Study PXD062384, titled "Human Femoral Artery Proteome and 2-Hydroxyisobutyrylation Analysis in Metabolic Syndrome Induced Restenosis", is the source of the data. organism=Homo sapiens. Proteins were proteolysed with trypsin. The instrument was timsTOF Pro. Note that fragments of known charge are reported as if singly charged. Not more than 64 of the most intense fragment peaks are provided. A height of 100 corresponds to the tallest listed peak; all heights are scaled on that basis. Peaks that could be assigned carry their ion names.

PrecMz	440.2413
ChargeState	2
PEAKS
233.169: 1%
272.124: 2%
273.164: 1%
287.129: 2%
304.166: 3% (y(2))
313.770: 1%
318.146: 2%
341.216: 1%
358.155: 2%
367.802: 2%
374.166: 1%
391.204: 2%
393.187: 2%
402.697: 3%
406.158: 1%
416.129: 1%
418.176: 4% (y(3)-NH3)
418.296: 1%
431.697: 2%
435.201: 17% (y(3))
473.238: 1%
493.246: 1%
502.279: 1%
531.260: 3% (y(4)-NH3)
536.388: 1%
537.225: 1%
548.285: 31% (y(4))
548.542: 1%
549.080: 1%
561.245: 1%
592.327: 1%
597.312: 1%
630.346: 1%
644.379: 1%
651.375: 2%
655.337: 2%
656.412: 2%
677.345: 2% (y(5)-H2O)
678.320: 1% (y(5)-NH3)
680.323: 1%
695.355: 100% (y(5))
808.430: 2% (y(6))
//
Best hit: AIFLMER (0.99)
PTMs: none
Chemical formula: C40H66N10O10S
Mass error: -0.4 ppm
Intensity explained: 77%
Backbone bonds with an ion: 5 of 6
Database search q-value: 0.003
Taxon: Homo sapiens
Residues the ladder does not order: E6-R7